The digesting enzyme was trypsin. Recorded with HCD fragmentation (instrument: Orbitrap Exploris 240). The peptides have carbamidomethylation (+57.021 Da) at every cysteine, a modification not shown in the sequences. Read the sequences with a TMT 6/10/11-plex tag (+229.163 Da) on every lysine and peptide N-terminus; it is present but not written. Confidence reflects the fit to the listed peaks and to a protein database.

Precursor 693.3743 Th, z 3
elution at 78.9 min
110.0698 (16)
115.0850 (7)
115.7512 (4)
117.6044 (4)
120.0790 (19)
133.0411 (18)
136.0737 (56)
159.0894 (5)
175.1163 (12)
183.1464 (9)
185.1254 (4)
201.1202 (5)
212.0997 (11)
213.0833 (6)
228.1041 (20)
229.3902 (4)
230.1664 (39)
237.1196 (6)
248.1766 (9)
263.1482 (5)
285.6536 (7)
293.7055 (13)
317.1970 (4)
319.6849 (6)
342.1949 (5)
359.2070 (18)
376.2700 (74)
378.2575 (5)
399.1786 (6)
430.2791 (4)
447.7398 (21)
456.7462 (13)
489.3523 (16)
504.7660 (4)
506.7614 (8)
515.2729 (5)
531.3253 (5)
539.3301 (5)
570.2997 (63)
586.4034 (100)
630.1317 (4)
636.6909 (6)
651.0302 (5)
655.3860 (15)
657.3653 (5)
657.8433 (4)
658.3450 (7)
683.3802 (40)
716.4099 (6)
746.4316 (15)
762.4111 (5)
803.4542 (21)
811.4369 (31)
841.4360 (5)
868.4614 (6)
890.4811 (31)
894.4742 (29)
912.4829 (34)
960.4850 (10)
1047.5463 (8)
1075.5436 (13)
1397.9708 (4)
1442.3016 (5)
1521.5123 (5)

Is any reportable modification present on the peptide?
None to report.

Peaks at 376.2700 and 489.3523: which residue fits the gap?
The peaks are 113.0823 apart, matching leucine or isoleucine (L/I) with residue mass 113.0841.

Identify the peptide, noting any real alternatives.
EPNIQTYLSGCPIK
Confidence in the match: 99%

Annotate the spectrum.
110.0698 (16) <unassigned>
115.0850 (7) <unassigned>
115.7512 (4) <unassigned>
117.6044 (4) <unassigned>
120.0790 (19) <unassigned>
133.0411 (18) <imm C(cam)>
136.0737 (56) <imm Y>
159.0894 (5) <unassigned>
175.1163 (12) <unassigned>
183.1464 (9) <unassigned>
185.1254 (4) <unassigned>
201.1202 (5) <internal LS>
212.0997 (11) <internal PN>
213.0833 (6) <unassigned>
228.1041 (20) <unassigned>
229.3902 (4) <unassigned>
230.1664 (39) <whole tag>
237.1196 (6) <unassigned>
248.1766 (9) <unassigned>
263.1482 (5) <unassigned>
285.6536 (7) <unassigned>
293.7055 (13) <y3²⁺>
317.1970 (4) <unassigned>
319.6849 (6) <unassigned>
342.1949 (5) <unassigned>
359.2070 (18) <b1>
376.2700 (74) <y1>
378.2575 (5) <unassigned>
399.1786 (6) <unassigned>
430.2791 (4) <unassigned>
447.7398 (21) <unassigned>
456.7462 (13) <unassigned>
489.3523 (16) <y2>
504.7660 (4) <unassigned>
506.7614 (8) <unassigned>
515.2729 (5) <unassigned>
531.3253 (5) <unassigned>
539.3301 (5) <unassigned>
570.2997 (63) <b3>
586.4034 (100) <y3>
630.1317 (4) <unassigned>
636.6909 (6) <unassigned>
651.0302 (5) <unassigned>
655.3860 (15) <a4>
657.3653 (5) <unassigned>
657.8433 (4) <unassigned>
658.3450 (7) <unassigned>
683.3802 (40) <b4>
716.4099 (6) <unassigned>
746.4316 (15) <y4>
762.4111 (5) <unassigned>
803.4542 (21) <y5>
811.4369 (31) <b5>
841.4360 (5) <unassigned>
868.4614 (6) <unassigned>
890.4811 (31) <y6>
894.4742 (29) <b6-H2O>
912.4829 (34) <b6>
960.4850 (10) <unassigned>
1047.5463 (8) <a7>
1075.5436 (13) <b7>
1397.9708 (4) <unassigned>
1442.3016 (5) <unassigned>
1521.5123 (5) <unassigned>

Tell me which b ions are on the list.
b1, b3, b4, b5, b6 and b7.

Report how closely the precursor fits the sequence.
Calculated m/z: 693.3834; error: -13.1 ppm.

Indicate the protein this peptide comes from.
Phospholipase D1 (Pld1, Q9Z280), residues 69 to 82.

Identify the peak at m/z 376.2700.
mz=376.2700; ion=y1; description=the last residue (K), charge 1+